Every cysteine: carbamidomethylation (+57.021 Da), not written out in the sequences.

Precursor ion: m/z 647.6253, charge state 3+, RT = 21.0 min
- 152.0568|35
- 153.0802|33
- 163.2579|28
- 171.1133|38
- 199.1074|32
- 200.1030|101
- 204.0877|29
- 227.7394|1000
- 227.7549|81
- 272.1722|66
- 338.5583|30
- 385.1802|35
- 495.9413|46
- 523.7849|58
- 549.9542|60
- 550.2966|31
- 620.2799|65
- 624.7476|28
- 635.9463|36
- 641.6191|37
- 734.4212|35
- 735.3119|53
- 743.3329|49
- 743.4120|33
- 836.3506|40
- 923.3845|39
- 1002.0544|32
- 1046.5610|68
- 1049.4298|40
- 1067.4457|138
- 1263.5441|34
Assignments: {"200.1030": "b_2", "272.1722": "y_2", "620.2799": "y_5", "641.6191": "prec-H2O³⁺", "735.3119": "y_6", "743.3329": "b_8-H2O", "836.3506": "y_7", "923.3845": "y_8", "1049.4298": "y_10-H2O", "1067.4457": "y_10", "1263.5441": "y_12-H2O"}
Likeliest peptide: AQSASSQTLGSSTDCSTPR
Confidence: 0.90
PTMs: only the fixed ones
Precursor neutral mass: 1939.854 Da
Stretches of unproven order: A1-Q2, S3-L9, G10-S11, C15-T17, P18-R19

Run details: Proteolysis was carried out with trypsin. These are HCD spectra.